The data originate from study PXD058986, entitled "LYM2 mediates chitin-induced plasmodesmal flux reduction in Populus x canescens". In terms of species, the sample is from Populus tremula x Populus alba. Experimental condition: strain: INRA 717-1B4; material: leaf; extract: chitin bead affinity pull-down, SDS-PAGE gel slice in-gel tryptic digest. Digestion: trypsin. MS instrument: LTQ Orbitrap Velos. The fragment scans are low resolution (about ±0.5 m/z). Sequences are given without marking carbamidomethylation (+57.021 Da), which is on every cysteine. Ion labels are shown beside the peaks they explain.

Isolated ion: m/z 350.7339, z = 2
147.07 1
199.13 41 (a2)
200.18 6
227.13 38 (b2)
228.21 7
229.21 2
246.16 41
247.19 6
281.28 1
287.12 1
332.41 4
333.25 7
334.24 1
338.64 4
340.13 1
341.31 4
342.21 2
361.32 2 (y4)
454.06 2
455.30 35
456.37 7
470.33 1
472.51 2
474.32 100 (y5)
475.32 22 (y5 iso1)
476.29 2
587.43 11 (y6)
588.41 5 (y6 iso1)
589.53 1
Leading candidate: ILIIATG, likely, 75%
Neutral mass: 699.453 Da